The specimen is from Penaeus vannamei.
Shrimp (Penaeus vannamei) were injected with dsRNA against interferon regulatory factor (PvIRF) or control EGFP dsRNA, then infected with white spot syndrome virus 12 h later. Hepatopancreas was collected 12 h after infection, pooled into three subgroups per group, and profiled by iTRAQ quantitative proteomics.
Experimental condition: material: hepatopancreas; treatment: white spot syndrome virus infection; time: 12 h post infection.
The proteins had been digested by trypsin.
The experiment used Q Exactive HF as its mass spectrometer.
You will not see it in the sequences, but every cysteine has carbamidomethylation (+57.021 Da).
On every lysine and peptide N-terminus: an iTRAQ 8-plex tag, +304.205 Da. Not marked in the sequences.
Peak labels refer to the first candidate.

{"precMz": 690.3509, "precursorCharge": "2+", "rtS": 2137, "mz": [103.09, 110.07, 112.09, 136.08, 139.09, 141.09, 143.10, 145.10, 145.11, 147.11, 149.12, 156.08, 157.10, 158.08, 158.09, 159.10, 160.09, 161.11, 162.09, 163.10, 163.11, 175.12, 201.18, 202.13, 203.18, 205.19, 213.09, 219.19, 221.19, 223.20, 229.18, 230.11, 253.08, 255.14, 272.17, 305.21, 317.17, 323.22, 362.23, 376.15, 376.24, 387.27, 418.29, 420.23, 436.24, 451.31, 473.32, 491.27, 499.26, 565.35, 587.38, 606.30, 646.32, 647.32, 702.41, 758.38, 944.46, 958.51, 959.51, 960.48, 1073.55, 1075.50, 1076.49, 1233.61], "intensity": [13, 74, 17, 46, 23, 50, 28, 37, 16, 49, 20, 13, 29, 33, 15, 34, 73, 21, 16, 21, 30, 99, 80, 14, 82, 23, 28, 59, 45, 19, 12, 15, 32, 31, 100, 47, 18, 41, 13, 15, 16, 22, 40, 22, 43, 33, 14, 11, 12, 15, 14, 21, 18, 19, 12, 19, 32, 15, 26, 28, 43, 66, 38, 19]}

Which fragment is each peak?
272.17 y2
175.12 y1
944.46 y8
255.14 y2-NH3
758.38 y7
112.09 R-NH3 immonium
158.09 y1-NH3

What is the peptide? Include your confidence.
1) MWSVGNEPR [99%]

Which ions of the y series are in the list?
y1, y2, y7 and y8.